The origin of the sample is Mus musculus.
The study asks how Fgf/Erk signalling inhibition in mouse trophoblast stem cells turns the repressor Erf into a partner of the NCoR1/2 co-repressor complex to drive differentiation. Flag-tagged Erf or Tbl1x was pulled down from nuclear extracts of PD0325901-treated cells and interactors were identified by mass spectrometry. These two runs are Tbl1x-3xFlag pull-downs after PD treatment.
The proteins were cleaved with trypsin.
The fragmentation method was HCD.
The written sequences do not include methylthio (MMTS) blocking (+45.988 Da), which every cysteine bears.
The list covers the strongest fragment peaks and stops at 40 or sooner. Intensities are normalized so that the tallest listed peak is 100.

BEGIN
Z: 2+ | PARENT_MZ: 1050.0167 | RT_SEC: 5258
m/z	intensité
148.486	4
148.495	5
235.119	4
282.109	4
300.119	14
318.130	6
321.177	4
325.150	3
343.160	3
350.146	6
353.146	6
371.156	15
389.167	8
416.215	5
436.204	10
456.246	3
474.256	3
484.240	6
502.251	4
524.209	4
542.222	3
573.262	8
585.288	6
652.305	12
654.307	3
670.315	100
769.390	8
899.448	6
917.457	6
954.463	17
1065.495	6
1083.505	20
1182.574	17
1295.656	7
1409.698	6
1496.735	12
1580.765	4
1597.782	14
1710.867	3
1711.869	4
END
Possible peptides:
1) ESTALTSNLVEGQVPHDSSK (confidence 0.99)
PTMs: none
Chemical formula: C87H143N25O35
Explained intensity: 92%
Cleavages seen: 14 of 19
From protein: Probable helicase senataxin (Setx, A2AKX3)
Location: 921-940
Organism: Mus musculus
Interpreted peaks: y3 at 321.177, y4 at 436.204, y5 at 573.262, y6 at 670.315, y7 at 769.390, y9 at 954.463, y10 at 1083.505, y11 at 1182.574, y12 at 1295.656, y13 at 1409.698, y14 at 1496.735, y15 at 1597.782, y16 at 1710.867, b3 at 318.130, b4 at 389.167, b5 at 502.251, b9 at 917.457, y6-H2O at 652.305, y10-H2O at 1065.495, y15-NH3 at 1580.765, b3-H2O at 300.119, b4-H2O at 371.156, b5-H2O at 484.240, b6-H2O at 585.288, b9-H2O at 899.448, a5 at 474.256, internal PH at 235.119, internal PHD at 350.146, internal LTSN at 416.215, internal NLVE at 456.246, internal PHDSS at 524.209, y16 13C at 1711.869